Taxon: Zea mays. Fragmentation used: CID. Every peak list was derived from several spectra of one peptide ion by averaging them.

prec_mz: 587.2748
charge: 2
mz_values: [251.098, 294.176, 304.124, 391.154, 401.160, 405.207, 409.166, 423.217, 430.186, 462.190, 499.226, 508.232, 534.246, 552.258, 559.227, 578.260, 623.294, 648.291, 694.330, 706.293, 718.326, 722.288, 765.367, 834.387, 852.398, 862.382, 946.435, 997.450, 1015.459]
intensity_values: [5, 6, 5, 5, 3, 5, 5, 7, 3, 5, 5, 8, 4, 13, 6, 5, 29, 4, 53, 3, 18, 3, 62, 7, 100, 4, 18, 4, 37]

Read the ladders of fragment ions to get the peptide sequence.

Precursor neutral mass is 1172.535 Da (m/z 587.2748, charge state 2+).

y ladder (C-terminus first), start = water + proton (19.018):
y2 294.176: +275.158 = a gap, perhaps F + K
y3 423.217: +129.041 = E
y4 552.258: +129.041 = E
y5 623.294: +71.036 = A
y6 694.330: +71.036 = A
y7 765.367: +71.037 = A
y8 852.398: +87.031 = S
y9 1015.459: +163.061 = Y
Final y -> MH+: 158.08 = a gap, perhaps A + S, or G + T

What the steps support is <158.08>YSAAAEE<275.158>; they leave the rest open.

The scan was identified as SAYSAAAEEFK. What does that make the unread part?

158.08 Da is SA, whose residues add up to 158.069.
275.158 Da is FK, whose residues add up to 275.163.
Calculated mass 1172.535 Da; observed 1172.535 Da.

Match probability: 0.99
Peak identities: y(2) at 294.176 | y(3) at 423.217 | y(4) at 552.258 | y(5) at 623.294 | y(6) at 694.330 | y(7) at 765.367 | y(8) at 852.398 | y(9) at 1015.459 | y(9)++ at 508.232 | b(4) at 409.166 | y(3)-H2O at 405.207 | y(4)-H2O at 534.246 | y(8)-H2O at 834.387 | y(9)-H2O at 997.450 | y(9)-H2O++ at 499.226 | b(3)-H2O at 304.124 | b(4)-H2O at 391.154 | b(5)-H2O at 462.190 | prec-H2O++ at 578.260 | internal YS at 251.098 | internal AAEE at 401.160